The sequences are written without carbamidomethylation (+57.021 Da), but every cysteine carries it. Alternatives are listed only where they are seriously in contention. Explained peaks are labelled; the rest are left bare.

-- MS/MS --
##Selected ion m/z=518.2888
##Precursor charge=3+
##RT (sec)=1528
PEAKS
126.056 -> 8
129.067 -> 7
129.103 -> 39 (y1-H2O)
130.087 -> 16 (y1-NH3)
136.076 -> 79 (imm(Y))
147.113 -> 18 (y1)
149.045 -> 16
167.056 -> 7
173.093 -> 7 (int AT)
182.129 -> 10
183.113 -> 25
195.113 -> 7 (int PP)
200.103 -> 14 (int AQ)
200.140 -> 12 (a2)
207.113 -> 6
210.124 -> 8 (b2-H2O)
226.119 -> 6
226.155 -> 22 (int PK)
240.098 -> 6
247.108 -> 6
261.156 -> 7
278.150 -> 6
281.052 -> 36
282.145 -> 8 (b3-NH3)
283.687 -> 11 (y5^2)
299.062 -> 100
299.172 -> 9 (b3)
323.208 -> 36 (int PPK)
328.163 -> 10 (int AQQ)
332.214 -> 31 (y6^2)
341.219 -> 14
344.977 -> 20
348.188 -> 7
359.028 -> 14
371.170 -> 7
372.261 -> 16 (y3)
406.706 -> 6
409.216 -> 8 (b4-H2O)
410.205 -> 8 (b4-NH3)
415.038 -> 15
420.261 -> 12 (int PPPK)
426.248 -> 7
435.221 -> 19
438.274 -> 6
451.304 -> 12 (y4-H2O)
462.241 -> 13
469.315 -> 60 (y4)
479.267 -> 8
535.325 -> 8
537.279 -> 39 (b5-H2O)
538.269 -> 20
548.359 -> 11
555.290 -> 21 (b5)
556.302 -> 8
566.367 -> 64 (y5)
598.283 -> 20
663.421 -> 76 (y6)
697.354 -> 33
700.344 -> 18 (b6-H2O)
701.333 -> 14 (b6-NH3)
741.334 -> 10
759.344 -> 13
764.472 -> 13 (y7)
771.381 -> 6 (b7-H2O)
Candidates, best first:
- QVAQQYATPPPPKK [secure]
Mods: none | Monoisotopic mass: 1551.8409 Da | Precursor mass error: +2.3 ppm | Share of listed intensity explained: 58% | Measured neutral mass: 1551.845 Da | Residues whose order the peaks leave open: Q1-A3, Y6-A7, P12-K13

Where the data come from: The sample was obtained from Homo sapiens. Fragment ions were generated by HCD.